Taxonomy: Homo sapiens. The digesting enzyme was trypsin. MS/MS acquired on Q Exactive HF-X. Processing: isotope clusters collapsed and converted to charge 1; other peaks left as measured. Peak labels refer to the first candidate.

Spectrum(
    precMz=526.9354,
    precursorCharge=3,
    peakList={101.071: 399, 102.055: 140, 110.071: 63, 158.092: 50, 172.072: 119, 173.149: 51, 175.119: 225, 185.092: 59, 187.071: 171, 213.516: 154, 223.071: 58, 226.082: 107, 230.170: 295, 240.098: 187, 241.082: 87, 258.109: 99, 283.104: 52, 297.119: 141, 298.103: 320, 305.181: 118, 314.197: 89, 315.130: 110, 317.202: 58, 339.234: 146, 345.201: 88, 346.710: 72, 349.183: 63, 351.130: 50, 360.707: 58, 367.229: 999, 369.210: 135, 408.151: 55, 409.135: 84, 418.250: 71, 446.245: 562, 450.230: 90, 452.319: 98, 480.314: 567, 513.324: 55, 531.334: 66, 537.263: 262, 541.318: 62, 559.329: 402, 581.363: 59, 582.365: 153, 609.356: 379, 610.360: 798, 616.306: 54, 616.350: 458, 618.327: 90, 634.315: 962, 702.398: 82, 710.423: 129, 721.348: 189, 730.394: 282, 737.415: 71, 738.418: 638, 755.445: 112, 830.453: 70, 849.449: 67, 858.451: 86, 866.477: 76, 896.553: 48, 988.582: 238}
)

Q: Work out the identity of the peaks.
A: y6 = 634.315, b2 = 446.245, b4 = 616.350, b3 = 559.329, imm. Q = 101.071, intact tag = 230.170, b5 = 730.394, y5 = 537.263, y1 = 175.119, y7 = 721.348, imm. E = 102.055, y4 = 450.230, b6 = 858.451, a5 = 702.398, a2 = 418.250, a6 = 830.453, a3 = 531.334, y3 = 349.183, b3-H2O = 541.318, b1 = 317.202, y6-H2O = 616.306, y1-NH3 = 158.092

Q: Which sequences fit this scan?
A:
  [TMT6plex]-SELGNQSPSTSSR: 99%

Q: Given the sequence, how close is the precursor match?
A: Theoretical m/z 526.9355; mass error -0.3 ppm.

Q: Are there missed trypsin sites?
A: None were missed.

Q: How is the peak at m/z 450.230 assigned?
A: m/z 450.230 corresponds to y4, i.e. the last 4 residues (TSSR), charge 1+.

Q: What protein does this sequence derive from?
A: Torsin-1A-interacting protein 1 (TOR1AIP1, Q5JTV8), residues 309 to 321.